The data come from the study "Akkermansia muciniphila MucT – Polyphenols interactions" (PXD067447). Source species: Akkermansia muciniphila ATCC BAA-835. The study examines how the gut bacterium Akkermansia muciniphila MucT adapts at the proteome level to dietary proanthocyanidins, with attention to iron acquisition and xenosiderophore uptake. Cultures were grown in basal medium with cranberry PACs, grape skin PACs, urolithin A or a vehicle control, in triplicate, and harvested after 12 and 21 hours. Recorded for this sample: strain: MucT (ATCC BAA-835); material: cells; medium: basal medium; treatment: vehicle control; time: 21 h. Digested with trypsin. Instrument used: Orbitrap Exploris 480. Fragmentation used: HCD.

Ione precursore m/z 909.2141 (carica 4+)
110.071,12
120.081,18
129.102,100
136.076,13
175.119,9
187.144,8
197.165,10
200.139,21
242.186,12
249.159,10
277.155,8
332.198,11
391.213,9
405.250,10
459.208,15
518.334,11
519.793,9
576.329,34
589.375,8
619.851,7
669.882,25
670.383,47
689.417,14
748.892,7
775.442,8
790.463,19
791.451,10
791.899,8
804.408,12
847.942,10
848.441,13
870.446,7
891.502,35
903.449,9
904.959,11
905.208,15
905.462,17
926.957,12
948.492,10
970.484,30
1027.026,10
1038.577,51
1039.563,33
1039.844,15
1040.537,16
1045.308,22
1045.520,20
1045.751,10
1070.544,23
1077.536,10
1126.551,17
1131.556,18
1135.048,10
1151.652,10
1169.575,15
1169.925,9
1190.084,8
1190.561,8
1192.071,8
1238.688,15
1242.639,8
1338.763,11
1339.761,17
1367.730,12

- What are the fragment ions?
  m/z 175.119: y1
m/z 391.213: y3
m/z 576.329: y5
m/z 689.417: y6
m/z 790.463: y7
m/z 891.502: y8
m/z 1038.577: y9
m/z 519.793: y9(2+)
m/z 1151.652: y10
m/z 1238.688: y11
m/z 619.851: y11(2+)
m/z 1367.730: y12
m/z 748.892: y13(2+)
m/z 926.957: y16(2+)
m/z 970.484: y17(2+)
m/z 1027.026: y18(2+)
m/z 1070.544: y19(2+)
m/z 1135.048: y20(2+)
m/z 1192.071: y21(2+)
m/z 1131.556: y30(3+)
m/z 242.186: b2
m/z 405.250: b3
m/z 518.334: b4
m/z 589.375: b5
m/z 775.442: b7
m/z 847.942: b15(2+)
m/z 948.492: b17(2+)
m/z 804.408: y14-NH3(2+)
m/z 1126.551: y20-NH3(2+)
m/z 904.959: precursor-NH3(4+)
m/z 249.159: internal-IY-CO
m/z 277.155: internal-IY
m/z 459.208: internal-EESI
m/z 120.081: Imm-F
m/z 136.076: Imm-Y
m/z 848.441: b15(2+) M+1
m/z 905.208: precursor-NH3(4+) M+1
m/z 905.462: precursor-NH3(4+) M+2

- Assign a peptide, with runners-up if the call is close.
  KIYIAADKSNFNESLSNNQEESIFTTLGKICR (0.99)

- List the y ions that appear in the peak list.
  y1, y3, y5, y6, y7, y8, y9, y10, y11, y12, y13, y16, y17, y18, y19, y20, y21 and y30.

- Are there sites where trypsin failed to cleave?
  3, on the C-terminal side of K1, K8 and K29.